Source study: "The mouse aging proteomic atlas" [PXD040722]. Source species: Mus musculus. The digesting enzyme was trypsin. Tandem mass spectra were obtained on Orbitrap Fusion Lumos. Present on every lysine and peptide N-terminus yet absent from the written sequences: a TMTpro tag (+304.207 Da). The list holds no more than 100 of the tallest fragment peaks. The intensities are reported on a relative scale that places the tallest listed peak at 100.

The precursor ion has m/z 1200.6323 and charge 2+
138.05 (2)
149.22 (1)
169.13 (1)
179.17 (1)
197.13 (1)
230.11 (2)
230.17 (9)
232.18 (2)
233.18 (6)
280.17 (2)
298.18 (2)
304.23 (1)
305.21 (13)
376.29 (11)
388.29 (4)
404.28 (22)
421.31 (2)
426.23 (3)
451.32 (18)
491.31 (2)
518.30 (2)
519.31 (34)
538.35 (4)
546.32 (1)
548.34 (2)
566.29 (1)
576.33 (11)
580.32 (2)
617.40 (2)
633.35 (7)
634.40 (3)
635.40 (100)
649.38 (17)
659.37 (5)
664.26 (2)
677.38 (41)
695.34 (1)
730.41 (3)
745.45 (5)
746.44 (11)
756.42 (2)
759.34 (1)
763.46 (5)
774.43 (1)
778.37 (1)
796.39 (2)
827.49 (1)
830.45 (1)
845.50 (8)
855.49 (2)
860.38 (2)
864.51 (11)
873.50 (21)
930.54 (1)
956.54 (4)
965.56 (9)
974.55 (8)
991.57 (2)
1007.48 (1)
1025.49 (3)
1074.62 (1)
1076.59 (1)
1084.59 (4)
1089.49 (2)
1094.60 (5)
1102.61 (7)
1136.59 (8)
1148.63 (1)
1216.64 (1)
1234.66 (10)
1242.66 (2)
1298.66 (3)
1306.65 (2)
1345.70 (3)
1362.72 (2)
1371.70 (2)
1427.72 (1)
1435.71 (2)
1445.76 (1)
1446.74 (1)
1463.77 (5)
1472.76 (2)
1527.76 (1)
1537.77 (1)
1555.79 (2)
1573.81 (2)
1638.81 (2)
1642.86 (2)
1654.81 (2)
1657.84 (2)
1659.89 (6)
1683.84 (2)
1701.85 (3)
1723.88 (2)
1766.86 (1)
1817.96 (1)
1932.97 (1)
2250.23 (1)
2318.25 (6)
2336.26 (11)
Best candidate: VDGTPVTQGM(ox)ETTQPSK, 99%
PTMs: oxidation on M10; Molecular formula: C89[13C]14H172N22[15N]4O36S; Precursor mass error: +0.0 ppm; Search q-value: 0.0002; Order taken from the database: G9-M10
Explained peaks:
  451.32 y1
  538.35 y2
  635.40 y3
  763.46 y4
  864.51 y5
  965.56 y6
  1094.60 y7
  1298.66 y9
  1527.76 y11
  1723.88 y13
  404.28 b1
  519.31 b2
  576.33 b3
  677.38 b4
  774.43 b5
  873.50 b6
  974.55 b7
  1102.61 b8
  1435.71 b11
  617.40 y3-H2O
  745.45 y4-H2O
  746.44 y4-NH3
  1076.59 y7-H2O
  1234.66 y9-CH4SO
  1362.72 y10-CH4SO
  1463.77 y11-CH4SO
  1659.89 y13-CH4SO
  1817.96 y15-CH4SO
  1932.97 y16-CH4SO
  659.37 b4-H2O
  756.42 b5-H2O
  855.49 b6-H2O
  956.54 b7-H2O
  1084.59 b8-H2O
  1242.66 b10-CH4SO
  1371.70 b11-CH4SO
  1573.81 b13-CH4SO
  1701.85 b14-CH4SO
  376.29 a1
  491.31 a2
  548.34 a3
  649.38 a4
  845.50 a6
  169.13 internal PV-CO
  197.13 internal PV
  230.11 internal TQ
  280.17 internal TPV-H2O
  298.18 internal TPV
  426.23 internal PVTQ
  305.21 cleaved tag